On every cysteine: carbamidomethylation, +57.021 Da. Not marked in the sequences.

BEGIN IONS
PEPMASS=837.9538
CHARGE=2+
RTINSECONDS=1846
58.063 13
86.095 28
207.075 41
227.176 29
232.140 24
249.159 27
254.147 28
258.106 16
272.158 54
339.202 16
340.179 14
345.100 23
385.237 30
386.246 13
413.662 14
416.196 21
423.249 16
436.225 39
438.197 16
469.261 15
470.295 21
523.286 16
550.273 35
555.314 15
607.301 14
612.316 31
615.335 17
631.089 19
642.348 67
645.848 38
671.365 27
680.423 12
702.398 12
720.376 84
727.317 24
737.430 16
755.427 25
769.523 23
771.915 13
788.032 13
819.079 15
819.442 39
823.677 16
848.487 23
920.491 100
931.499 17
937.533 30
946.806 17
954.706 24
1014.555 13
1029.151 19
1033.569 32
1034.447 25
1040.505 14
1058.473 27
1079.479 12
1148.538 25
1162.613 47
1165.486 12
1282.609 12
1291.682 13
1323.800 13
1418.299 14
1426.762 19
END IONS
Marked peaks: 86.095 = immonium L/I | 227.176 = int(LL) | 232.140 = y2 | 254.147 = b3-H2O | 258.106 = int(QE) | 272.158 = b3 | 436.225 = y4 | 550.273 = y5 | 642.348 = b6 | 645.848 = y12^2+ | 702.398 = y13^2+ | 720.376 = y7 | 737.430 = b7-H2O | 755.427 = b7 | 819.442 = y8 | 920.491 = y9 | 937.533 = b9-H2O | 1033.569 = y10 | 1162.613 = y11 | 1426.762 = b14-NH3
Candidates:
- ASLLQELTVGINGFGR	90%
Elemental formula: C74H123N21O23; Calculated mass: 1673.9101 Da; Backbone bonds with an ion: 10 of 15; Source protein: Glyceraldehyde-3-phosphate dehydrogenase (GAPDHS, A0A3Q2LU41); Protein positions: 58-73; Protein's organism: Equus caballus; Measured neutral mass: 1673.893 Da; Order not shown by the fragments: A1-L3, G10-I11, G13-F14, G15-R16

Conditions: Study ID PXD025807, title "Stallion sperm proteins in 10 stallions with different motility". The origin of the sample is Equus caballus. Conditions of this sample: material: spermatozoa; method: reversed-phase UHPLC, positive ESI, Q-TOF, auto MS/MS, label-free. The enzyme used for digestion was trypsin. Precursors were fragmented using CID.